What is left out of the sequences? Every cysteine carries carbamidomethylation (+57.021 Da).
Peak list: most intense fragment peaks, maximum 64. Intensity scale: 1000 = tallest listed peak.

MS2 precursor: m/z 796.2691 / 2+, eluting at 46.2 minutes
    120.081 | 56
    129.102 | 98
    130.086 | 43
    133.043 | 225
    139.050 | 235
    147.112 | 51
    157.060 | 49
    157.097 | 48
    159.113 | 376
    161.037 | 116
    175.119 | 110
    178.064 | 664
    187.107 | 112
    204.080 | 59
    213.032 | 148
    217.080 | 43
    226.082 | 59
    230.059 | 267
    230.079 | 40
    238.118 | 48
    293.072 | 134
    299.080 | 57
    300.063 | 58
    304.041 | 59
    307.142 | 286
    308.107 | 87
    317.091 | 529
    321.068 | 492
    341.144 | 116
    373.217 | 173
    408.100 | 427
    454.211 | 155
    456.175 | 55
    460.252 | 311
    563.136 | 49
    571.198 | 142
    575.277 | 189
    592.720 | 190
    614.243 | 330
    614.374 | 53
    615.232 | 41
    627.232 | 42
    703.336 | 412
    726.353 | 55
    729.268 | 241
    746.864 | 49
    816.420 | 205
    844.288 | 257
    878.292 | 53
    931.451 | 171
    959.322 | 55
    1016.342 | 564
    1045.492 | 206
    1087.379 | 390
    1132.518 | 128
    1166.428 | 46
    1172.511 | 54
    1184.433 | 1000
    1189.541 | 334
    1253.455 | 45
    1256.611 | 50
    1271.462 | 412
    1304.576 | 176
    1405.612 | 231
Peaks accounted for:
  147.112 y(1) +K
  307.142 y(2) +C
  454.211 y(3) +F
  614.243 y(4) +C
  729.268 y(5) +D
  844.288 y(6) +D
  959.322 y(7) +D
  1016.342 y(8) +G
  1087.379 y(9) +A
  1184.433 y(10) +P
  592.720 y(10)++
  1271.462 y(11) +S
  321.068 b(2) +CC
  408.100 b(3) +S
  129.102 y(1)-H2O
  130.086 y(1)-NH3
  1166.428 y(10)-H2O
  1253.455 y(11)-H2O
  627.232 y(11)-H2O++
  133.043 a(1)
  293.072 a(2)
  308.107 int CF
  341.144 int PAGD
  456.175 int PAGDD
  571.198 int PAGDDD
  120.081 F immonium
Sequence: CCSPAGDDDCFCK
Posterior probability: 0.99
Elemental formula: C60H90N18O25S4; Intensity explained: 50%; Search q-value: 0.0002; Protein: Uncharacterized protein (MEDL_69058, A0A8S3VLH6); Taxon: Mytilus edulis; Precursor neutral mass: 1590.524 Da

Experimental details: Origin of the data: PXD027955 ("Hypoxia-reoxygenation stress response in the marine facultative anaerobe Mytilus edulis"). Source species: Mytilus edulis. The sample: material: digestive gland mitochondria; extract: phosphoprotein enrichment; treatment: hypoxia-reoxygenation (10 min anoxia, 15 min reoxygenation). Enzyme used for proteolysis: trypsin. Source instrument: Q Exactive.